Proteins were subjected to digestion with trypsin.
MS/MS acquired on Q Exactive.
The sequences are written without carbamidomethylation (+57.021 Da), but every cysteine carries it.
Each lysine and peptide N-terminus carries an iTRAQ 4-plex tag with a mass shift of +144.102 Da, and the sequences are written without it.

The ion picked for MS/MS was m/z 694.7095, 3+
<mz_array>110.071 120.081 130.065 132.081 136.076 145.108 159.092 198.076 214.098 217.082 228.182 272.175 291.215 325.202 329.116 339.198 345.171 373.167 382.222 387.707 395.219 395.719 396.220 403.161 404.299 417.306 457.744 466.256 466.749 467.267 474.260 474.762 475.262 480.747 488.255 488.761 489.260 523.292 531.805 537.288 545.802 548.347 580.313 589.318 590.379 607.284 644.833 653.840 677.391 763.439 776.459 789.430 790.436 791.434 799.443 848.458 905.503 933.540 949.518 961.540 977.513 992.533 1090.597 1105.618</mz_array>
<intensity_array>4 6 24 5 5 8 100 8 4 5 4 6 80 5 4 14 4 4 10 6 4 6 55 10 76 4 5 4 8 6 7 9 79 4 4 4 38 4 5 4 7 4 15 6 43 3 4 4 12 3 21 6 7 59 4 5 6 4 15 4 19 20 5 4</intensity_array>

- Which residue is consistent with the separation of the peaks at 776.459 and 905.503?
  A difference of 129.044 is observed; it matches glutamate (E), residue mass 129.043.

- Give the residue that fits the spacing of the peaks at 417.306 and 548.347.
  The separation is 131.041, consistent with methionine (M) at residue mass 131.040.

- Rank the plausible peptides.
  KMENWLSEWWLK (0.99)

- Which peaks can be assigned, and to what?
  Imm-W (159.09), y1 (291.22), y2 (404.30), b4 (791.43), b4++ (396.22), y3 (590.38), b5++ (489.26), y4 (776.46), y6 (992.53), b5 (977.51), a5 (949.52), b7-H2O++ (580.31), b3++ (339.20), b3 (677.39), internal SEW (403.16), cleaved tag (145.11), b6++ (545.80), b4-NH3++ (387.71), b7++ (589.32), y5 (905.50), b6 (1090.60), internal SE (217.08), internal WW-CO (345.17), b1 (417.31), y6-NH3++ iso1 (488.76), b2 (548.35), b6-NH3++ (537.29), y6-NH3++ (488.26), internal WW (373.17), b8-H2O++ (644.83), b8++ (653.84), b5-NH3++ (480.75), y7 (1105.62), a4 (763.44)